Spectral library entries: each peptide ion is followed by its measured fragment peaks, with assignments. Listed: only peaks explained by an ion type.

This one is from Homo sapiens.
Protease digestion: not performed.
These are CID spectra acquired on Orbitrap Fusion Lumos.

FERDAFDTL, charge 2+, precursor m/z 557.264
	215.138 [5.2] "y2-H2O"
	217.081 [4.3] "DT internal"
	233.149 [26.7] "y2"
	277.118 [5.6] "b2"
	330.165 [26.0] "y3-H2O"
	348.175 [3.9] "y3"
	433.217 [4.9] "b3"
	441.191 [5.2] "b7^2"
	477.234 [5.1] "y4-H2O"
	482.711 [54.8] "b8-H2O^2"
	491.716 [100.0] "b8^2"
	495.245 [4.9] "y4"
	619.283 [20.2] "b5"
	681.312 [4.1] "y6"
	766.350 [78.5] "b6"
	819.399 [5.8] "y7-H2O"
	837.407 [6.1] "y7"
	881.376 [74.7] "b7"
	982.423 [24.1] "b8"
P(correct): 0.99

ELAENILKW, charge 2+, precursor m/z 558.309
	159.092 [1.3] "immonium W"
	201.087 [3.7] "AE internal"
	205.098 [43.3] "y1"
	215.139 [4.5] "a2"
	242.187 [2.5] "LK internal"
	243.134 [3.1] "b2"
	296.161 [2.8] "b3-H2O"
	315.131 [2.2] "AEN internal"
	315.183 [2.4] "y2-H2O"
	316.166 [3.2] "y2-NH3"
	333.193 [75.8] "y2"
	425.203 [4.0] "b4-H2O"
	437.247 [4.7] "y7^2"
	446.277 [35.7] "y3"
	539.247 [6.6] "b5-H2O"
	652.332 [96.0] "b6-H2O"
	670.342 [10.4] "b6"
	673.406 [18.8] "y5"
	765.417 [100.0] "b7-H2O"
	783.427 [28.1] "b7"
	802.448 [9.6] "y6"
	873.486 [20.0] "y7"
	893.513 [14.3] "b8-H2O"
	911.523 [70.2] "b8"
P(correct): 0.99

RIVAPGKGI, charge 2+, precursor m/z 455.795
	283.177 [42.4] "PGK internal"
	369.262 [9.2] "b3"
	381.244 [69.3] "b8-H2O^2"
	390.249 [39.0] "b8^2"
	440.299 [100.0] "b4"
	471.293 [19.6] "y5"
	594.373 [70.8] "b6"
	722.471 [44.0] "b7"
P(correct): 0.98

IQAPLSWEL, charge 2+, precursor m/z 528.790
	242.151 [23.4] "b2"
	243.134 [28.8] "y2-H2O"
	261.145 [22.1] "y2"
	313.188 [65.1] "b3"
	387.204 [13.7] "LSW internal"
	403.161 [14.5] "SWE internal"
	447.225 [78.9] "y3"
	523.327 [6.8] "b5"
	534.257 [13.5] "y4"
	610.357 [82.2] "b6"
	744.396 [92.8] "y6"
	796.436 [71.4] "b7"
	925.480 [100.0] "b8"
P(correct): 0.99